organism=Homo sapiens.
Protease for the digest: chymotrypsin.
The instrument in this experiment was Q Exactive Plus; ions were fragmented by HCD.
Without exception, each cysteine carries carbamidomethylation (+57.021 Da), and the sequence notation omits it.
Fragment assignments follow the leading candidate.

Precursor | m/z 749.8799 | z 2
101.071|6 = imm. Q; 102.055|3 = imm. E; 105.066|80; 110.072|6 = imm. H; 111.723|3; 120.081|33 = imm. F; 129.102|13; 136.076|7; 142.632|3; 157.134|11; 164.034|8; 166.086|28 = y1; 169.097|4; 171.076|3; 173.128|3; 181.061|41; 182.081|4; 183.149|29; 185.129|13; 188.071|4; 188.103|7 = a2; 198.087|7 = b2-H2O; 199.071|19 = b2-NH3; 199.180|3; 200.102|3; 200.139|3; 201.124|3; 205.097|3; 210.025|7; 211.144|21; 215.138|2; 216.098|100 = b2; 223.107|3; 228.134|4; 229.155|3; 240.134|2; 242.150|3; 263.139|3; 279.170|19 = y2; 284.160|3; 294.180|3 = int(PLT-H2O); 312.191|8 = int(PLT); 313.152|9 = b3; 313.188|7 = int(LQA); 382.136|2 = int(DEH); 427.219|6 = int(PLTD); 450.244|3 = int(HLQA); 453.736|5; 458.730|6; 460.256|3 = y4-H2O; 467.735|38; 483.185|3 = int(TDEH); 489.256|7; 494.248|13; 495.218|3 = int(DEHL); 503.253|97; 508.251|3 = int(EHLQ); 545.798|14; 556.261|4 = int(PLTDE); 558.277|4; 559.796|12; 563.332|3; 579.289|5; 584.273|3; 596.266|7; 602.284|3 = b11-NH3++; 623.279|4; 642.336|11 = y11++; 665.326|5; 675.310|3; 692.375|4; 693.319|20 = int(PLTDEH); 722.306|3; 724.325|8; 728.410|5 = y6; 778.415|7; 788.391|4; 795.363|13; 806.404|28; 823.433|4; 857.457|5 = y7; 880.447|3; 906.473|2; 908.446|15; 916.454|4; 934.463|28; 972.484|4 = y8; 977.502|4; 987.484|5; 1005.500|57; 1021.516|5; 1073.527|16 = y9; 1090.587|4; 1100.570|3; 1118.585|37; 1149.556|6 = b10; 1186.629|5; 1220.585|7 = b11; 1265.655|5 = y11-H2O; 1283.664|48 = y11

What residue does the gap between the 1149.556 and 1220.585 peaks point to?
gap=71.029; residue=alanine (A); residue mass=71.037

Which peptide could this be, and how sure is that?
SQPLTDEHLQALF, probability 0.99

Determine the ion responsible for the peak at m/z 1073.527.
The ion at m/z 1073.527 is y9, corresponding to the last 9 residues (TDEHLQALF), charge 1+.

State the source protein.
EPM2A-interacting protein 1 (EPM2AIP1, Q7L775), residues 572 to 584.

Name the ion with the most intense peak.
Ion: b2. m/z: 216.098. Corresponds to the first 2 residues (SQ), charge 1+.